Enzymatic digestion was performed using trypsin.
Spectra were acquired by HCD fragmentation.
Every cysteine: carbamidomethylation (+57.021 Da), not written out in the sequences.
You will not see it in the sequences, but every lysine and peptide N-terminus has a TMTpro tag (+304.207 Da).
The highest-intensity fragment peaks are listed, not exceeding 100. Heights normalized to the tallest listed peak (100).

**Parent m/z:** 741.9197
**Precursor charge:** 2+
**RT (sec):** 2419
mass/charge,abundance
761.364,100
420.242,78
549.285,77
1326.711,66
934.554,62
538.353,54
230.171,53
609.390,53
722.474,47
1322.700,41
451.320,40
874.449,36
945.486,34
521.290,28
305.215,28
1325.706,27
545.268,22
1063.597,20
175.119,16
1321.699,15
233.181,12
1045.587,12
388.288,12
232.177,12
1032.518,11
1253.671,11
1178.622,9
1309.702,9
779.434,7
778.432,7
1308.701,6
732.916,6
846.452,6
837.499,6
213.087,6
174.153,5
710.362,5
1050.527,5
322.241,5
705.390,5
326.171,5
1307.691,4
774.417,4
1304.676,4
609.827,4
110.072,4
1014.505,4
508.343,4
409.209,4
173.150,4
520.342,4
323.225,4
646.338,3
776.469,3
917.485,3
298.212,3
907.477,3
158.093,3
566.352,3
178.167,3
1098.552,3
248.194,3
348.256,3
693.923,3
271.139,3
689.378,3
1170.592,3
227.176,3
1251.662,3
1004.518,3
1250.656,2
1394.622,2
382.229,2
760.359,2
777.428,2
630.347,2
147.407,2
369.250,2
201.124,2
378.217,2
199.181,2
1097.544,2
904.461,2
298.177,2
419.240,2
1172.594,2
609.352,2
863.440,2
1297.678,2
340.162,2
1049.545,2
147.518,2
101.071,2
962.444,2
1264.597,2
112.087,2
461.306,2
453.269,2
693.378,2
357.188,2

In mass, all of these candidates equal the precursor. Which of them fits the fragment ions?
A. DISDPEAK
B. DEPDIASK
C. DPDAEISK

Answer: B
Tally of matched b and y ions: 4 for A, 14 for B and 6 for C.

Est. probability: 99%
Identified fragments: 213.087 (internal PD), 305.215 (intact tag), 326.171 (internal PDI), 420.242 (b(1)), 451.320 (y(1)), 520.342 (y(2)-H2O), 521.290 (a(2)), 538.353 (y(2)), 549.285 (b(2)), 609.390 (y(3)), 646.338 (b(3)), 722.474 (y(4)), 732.916 (precursor-H2O^2), 761.364 (b(4)), 837.499 (y(5)), 846.452 (a(5)), 874.449 (b(5)), 917.485 (a(6)), 934.554 (y(6)), 945.486 (b(6)), 1004.518 (a(7)), 1014.505 (b(7)-H2O), 1032.518 (b(7)), 1045.587 (y(7)-H2O), 1063.597 (y(7))